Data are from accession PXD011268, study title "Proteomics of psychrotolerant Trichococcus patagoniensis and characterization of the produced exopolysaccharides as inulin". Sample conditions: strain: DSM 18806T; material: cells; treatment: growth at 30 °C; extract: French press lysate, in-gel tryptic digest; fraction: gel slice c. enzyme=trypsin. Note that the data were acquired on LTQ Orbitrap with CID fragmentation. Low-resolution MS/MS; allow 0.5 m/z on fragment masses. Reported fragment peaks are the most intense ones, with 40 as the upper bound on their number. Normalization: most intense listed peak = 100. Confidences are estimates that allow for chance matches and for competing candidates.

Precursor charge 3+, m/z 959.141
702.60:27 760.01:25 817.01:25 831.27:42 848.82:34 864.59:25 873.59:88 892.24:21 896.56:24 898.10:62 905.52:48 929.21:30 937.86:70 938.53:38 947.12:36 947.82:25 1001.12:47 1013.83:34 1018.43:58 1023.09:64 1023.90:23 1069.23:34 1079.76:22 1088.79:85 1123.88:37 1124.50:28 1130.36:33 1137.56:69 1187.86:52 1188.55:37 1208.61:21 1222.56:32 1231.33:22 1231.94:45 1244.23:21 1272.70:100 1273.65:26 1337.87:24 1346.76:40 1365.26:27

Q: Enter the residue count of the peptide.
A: The peptide is 28 residues long.

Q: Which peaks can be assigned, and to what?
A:
831.27	y8
1130.36	y11
905.52	y17++
1018.43	y19++
1069.23	y20++
1137.56	y21++
1244.23	y24++
1272.70	y25++
702.60	b14++
760.01	b15++
817.01	b16++
873.59	b17++
937.86	b18++
1023.09	b20++
1088.79	b21++
1123.88	b22++
1187.86	b23++
1231.94	b24++
1365.26	b27++
896.56	y17-H2O++
848.82	y16++ or y25+++
1079.76	b21-H2O++ or b21-NH3++

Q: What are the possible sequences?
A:
1. SPFGGGVHTPELHSDNLEGLMAQSPGLK (99%)

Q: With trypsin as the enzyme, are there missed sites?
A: It has none.

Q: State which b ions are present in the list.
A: b14, b15, b16, b17, b18, b20, b21, b22, b23, b24 and b27.

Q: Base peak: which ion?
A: m/z 1272.70 = y25++; the last 25 residues (GGGVHTPELHSDNLEGLMAQSPGLK), charge 2+.

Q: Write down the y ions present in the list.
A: y8, y11, y17, y19, y20, y21, y24 and y25.